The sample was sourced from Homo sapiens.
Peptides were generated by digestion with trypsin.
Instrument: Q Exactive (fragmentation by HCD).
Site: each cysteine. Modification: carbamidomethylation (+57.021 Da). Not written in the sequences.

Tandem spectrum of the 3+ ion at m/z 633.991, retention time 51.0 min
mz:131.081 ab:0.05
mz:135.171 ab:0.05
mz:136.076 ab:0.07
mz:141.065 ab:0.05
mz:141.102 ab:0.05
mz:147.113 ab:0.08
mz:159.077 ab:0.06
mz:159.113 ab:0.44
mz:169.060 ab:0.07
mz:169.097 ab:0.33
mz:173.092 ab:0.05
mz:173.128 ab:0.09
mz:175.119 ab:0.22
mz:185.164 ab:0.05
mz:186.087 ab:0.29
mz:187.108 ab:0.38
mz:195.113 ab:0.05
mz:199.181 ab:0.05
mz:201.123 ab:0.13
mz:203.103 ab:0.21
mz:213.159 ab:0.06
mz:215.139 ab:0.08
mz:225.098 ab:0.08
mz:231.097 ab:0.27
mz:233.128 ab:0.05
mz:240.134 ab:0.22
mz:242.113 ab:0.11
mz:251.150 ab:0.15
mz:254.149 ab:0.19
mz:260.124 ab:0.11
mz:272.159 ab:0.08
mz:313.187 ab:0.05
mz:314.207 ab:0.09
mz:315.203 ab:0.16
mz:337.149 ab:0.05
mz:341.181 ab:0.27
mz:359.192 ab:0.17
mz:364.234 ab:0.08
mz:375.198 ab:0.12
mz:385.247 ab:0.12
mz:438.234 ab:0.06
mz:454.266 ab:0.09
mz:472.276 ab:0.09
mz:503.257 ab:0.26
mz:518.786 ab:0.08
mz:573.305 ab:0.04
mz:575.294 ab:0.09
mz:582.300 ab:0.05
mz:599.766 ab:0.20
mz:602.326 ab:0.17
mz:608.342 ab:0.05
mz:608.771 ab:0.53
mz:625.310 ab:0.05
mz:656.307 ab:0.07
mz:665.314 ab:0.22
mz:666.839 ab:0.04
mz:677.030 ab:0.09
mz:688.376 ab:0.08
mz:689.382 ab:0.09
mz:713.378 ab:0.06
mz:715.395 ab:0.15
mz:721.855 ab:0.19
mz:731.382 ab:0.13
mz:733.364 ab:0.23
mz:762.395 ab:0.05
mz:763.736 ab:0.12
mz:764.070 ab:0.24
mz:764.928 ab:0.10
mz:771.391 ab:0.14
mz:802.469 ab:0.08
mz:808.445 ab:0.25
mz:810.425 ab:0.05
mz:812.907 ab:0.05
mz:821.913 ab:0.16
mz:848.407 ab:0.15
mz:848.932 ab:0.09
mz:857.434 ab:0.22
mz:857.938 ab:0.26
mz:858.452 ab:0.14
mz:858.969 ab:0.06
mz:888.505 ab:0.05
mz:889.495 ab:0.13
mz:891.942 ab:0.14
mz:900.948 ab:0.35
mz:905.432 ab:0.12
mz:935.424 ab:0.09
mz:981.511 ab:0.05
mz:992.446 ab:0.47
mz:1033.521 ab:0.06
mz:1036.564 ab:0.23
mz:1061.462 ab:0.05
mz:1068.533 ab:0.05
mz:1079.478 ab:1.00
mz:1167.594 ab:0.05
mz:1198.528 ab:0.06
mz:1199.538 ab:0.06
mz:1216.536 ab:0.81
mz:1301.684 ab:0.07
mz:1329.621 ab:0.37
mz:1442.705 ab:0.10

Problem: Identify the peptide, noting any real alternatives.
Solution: VSATVILHSGSDMVQAER, 99%

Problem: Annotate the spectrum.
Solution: {"y10": 1079.478, "y11": 1216.536, "y11++": 608.771, "y9": 992.446, "a2": 159.113, "b2": 187.108, "y12": 1329.621, "y17++": 900.948, "b2-H2O": 169.097, "b4-H2O": 341.181, "y16++ M+1": 857.938, "y4": 503.257, "y6": 733.364, "y16++": 857.434, "y1": 175.119, "b3-H2O": 240.134, "y12++": 665.314, "y11-H2O++": 599.766, "int ATV-H2O": 254.149, "y13++": 721.855, "b4": 359.192, "y5": 602.326, "y15++": 821.913, "int LH": 251.150, "y14++": 771.391, "y17-H2O++": 891.942, "int TV": 201.123, "int ATVI": 385.247, "y3": 375.198, "int SAT": 260.124, "int SAT-H2O": 242.113, "y13": 1442.705, "b12-H2O++": 575.294, "int TVI": 314.207, "int TV-CO": 173.128, "y8": 935.424, "int ATV": 272.159, "int HS": 225.098, "int ILH": 364.234, "y12-H2O++": 656.307, "int VI": 213.159, "y11-H2O M+1": 1199.538, "y11-H2O": 1198.528, "int SA": 159.077, "int AT": 173.092, "b12": 1167.594, "int SA-CO": 131.081, "int SA-H2O": 141.065, "y10-H2O": 1061.462, "y15-H2O++": 812.907, "int VI-CO": 185.164}

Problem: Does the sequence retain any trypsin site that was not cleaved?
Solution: Zero missed sites.

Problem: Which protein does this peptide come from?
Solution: Complement C3 (C3, P01024), residues 326 to 343.

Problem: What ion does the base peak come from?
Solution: That peak, m/z 1079.478, is y10: the last 10 residues (SGSDMVQAER), charge 1+.

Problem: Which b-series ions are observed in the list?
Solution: b2, b4 and b12.